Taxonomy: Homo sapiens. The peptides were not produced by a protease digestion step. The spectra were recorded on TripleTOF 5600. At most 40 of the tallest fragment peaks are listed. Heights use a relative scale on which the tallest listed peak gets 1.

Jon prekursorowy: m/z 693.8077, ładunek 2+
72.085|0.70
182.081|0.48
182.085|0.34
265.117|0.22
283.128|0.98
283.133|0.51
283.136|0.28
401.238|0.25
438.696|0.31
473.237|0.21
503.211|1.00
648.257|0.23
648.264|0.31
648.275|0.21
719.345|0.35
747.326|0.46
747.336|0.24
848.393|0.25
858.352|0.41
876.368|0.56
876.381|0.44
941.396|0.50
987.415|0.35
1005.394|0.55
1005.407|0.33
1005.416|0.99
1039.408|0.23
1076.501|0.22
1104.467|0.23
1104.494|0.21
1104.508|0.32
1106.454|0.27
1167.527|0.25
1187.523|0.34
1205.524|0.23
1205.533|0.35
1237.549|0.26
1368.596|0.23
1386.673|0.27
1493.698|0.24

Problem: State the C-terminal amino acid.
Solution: That is tyrosine (Y).

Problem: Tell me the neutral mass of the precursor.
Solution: 1385.601 Da, i.e. (m/z − 1.00728) × 2.

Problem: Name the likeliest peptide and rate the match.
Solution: {"M[Oxidation]EKDQVEEVTY": "99%"}

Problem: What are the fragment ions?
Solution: 182.081 y(1), 265.117 y(2)-H2O, 283.128 y(2), 438.696 b(7) 2+, 503.211 b(8) 2+, 648.264 b(5), 747.336 b(6), 858.352 b(7)-H2O, 876.381 b(7), 987.415 b(8)-H2O, 1005.416 b(8), 1104.494 b(9), 1187.523 b(10)-H2O, 1205.533 b(10)

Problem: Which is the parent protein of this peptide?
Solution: Ras association domain-containing protein 2 (RASSF2, P50749), residues 260 to 270.

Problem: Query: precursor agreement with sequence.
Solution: Theoretical m/z = 693.8083, thus error = -0.9 ppm.

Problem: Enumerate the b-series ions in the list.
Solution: b5, b6, b7, b8, b9 and b10.

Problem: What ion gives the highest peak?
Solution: The signal at m/z 503.211 is annotated b(8) 2+: the first 8 residues (MEKDQVEE), charge 2+.